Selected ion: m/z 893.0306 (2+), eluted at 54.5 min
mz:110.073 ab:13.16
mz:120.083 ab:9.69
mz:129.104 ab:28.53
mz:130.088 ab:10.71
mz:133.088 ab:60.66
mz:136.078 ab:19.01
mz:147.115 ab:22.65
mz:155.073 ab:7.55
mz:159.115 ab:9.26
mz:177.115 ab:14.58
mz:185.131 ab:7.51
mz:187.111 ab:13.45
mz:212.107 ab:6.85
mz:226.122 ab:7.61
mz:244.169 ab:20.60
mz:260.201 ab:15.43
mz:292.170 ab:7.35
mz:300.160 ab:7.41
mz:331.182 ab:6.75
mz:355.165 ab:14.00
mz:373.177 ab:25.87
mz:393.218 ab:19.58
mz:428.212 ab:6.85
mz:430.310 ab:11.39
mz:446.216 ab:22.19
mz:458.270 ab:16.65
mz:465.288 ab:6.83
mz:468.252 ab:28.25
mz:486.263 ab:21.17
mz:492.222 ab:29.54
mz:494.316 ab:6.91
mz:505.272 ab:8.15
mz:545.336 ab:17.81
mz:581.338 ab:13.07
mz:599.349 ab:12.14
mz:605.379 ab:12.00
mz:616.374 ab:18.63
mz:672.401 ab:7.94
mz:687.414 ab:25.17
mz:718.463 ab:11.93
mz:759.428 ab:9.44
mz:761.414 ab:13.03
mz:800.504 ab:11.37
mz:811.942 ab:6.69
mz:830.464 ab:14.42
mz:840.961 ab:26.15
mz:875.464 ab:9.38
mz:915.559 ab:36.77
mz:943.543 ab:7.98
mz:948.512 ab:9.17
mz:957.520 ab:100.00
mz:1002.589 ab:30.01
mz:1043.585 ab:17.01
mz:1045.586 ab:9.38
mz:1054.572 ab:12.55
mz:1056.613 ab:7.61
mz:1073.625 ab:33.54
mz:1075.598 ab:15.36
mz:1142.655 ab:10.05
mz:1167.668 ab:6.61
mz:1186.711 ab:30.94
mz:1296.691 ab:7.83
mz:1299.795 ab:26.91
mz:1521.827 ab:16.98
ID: SVEGIILASPNPIHLPK
Assignment confidence: 99%
Formula: C82H137N21O23 | Theoretical neutral mass: 1784.0196 Da | Matched intensity: 39% | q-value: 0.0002 | Residues whose order the peaks leave open: S1-V2, E3-G4, P10-I13, H14-L15
Interpreted peaks: imm. H (110.073) | y1-18 (129.104) | y1-17 (130.088) | y1 (147.115) | a2 (159.115) | b2 (187.111) | y2 (244.169) | internal EGI (300.160) | b4-18 (355.165) | b4 (373.177) | a5 (458.270) | b5-18 (468.252) | b5 (486.263) | y4 (494.316) | b6-18 (581.338) | b6 (599.349) | y8 (915.559) | y9 (1002.589) | y10 (1073.625) | y11 (1186.711) | y12 (1299.795)

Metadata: Sample details: material: bacterial cells; medium: meat simulation medium; time: exponential growth phase. Peptides were generated by digestion with trypsin. Tandem mass spectra were obtained on Q Exactive HF-X by means of HCD fragmentation.